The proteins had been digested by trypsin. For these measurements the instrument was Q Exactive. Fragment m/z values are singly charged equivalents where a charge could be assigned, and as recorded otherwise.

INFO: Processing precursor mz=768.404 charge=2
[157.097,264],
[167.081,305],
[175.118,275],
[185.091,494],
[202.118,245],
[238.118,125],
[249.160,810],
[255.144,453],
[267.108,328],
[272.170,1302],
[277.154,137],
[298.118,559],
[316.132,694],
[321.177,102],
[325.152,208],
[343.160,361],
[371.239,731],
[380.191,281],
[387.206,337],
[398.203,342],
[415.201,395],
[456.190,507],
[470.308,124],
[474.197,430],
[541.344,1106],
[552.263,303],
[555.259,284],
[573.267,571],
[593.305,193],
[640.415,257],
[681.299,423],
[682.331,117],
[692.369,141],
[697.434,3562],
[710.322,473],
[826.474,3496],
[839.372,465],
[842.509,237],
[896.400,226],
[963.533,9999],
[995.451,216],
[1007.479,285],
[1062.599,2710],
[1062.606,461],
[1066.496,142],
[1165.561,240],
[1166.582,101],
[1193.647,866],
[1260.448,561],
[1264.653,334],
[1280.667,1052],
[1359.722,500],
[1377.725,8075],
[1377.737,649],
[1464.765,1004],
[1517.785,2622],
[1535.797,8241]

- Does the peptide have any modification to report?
  No modifications to list.

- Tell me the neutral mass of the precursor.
  1534.793 Da, obtained as 2 × (m/z − 1.00728).

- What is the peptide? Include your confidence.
  ASPSMVHEGVAVVPR (99%)

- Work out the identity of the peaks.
  157.097 internal-GV; 167.081 internal-SP-H2O; 175.118 y1; 185.091 internal-SP; 238.118 b3-H2O; 255.144 y2-NH3; 267.108 internal-HE; 272.170 y2; 316.132 internal-PSM; 325.152 b4-H2O; 343.160 b4; 371.239 y3; 415.201 internal-PSMV; 456.190 b5-H2O; 470.308 y4; 474.197 b5; 541.344 y5; 555.259 b6-H2O; 573.267 b6; 640.415 y6; 681.299 internal-PSMVHE; 682.331 a7; 697.434 y7; 710.322 b7; 826.474 y8; 839.372 b8; 896.400 b9; 963.533 y9; 995.451 b10; 1062.606 y10; 1066.496 b11; 1165.561 b12; 1193.647 y11; 1280.667 y12; 1359.722 y13-H2O; 1377.725 y13; 1464.765 y14; 1535.797 p